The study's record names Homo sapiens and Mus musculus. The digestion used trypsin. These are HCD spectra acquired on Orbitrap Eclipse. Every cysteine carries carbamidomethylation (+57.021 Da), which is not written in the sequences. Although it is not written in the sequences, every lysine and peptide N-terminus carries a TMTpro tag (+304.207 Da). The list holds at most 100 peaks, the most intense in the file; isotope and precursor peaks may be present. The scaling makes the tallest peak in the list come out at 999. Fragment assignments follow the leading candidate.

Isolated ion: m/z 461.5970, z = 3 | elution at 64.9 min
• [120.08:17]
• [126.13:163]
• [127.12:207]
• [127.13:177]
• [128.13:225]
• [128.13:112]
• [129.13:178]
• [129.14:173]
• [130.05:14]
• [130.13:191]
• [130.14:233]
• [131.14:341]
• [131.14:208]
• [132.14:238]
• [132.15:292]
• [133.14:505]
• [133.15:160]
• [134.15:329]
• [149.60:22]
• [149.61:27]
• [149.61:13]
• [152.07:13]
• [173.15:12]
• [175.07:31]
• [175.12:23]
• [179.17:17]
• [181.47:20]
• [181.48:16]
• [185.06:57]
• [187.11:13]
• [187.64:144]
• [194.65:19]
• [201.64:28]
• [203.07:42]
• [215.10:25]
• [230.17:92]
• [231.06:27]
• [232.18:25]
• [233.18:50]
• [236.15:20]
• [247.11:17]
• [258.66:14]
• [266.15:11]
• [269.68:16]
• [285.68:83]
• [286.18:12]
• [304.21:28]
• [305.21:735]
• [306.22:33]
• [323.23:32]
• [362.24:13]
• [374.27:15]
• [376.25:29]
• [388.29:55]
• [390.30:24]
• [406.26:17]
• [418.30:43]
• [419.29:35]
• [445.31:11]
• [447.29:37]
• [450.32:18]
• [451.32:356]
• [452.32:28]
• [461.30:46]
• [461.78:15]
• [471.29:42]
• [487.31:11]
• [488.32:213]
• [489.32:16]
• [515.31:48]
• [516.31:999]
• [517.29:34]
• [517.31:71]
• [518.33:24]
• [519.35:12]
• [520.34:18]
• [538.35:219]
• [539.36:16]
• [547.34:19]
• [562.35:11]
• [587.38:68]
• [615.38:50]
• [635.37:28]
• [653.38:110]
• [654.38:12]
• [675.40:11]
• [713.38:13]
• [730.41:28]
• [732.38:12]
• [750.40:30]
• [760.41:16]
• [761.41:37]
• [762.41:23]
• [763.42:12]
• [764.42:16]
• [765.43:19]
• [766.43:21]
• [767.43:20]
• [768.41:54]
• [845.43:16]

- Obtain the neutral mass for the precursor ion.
  The neutral mass is 1381.769 Da, from (m/z − 1.00728) × 3.

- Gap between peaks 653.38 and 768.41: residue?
  Measured gap 115.03 versus residue mass 115.03: a match to aspartate (D).

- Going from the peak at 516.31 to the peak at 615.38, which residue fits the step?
  Difference 99.07, in line with valine (V) (residue mass 99.07).

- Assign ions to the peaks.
  y1 +K (451.32), y2 +S (538.35), y2(2+) (269.68), y3 +D (653.38), y4 +D (768.41), b2 +PN (516.31), b3 +V (615.38), b4 +D (730.41), b5 +D (845.43), y2-H2O (520.34), y3-H2O (635.37), y4-H2O (750.40), b4-NH3 (713.38), a1 (374.27), a2 (488.32), a3 (587.38), int DS-CO (175.07), int DS-H2O (185.06), int VD-CO (187.11), int DS (203.07), int VD (215.10), int DD (231.06), intact tag (305.21), reporter (126.13), reporter (127.12), reporter (127.13), reporter (128.13), reporter (128.13), reporter (129.13), reporter (129.14), reporter (130.13), reporter (130.14), reporter (131.14), reporter (131.14), reporter (132.14), reporter (132.15), reporter (133.14), reporter (133.15), reporter (134.15), intact tag M+1 (306.22), y1 M+1 (452.32), a2 M+1 (489.32), b2 M+1 (517.31), y2 M+1 (539.36), y3 M+1 (654.38)

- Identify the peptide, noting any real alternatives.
  PNVDDSK
ID confidence: secure, 98%

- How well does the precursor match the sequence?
  The theoretical m/z is 461.5972, which gives an error of -0.5 ppm.

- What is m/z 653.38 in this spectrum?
  At m/z 653.38: y3, corresponding to the last 3 residues (DSK), charge 1+.

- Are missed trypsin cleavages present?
  No, none.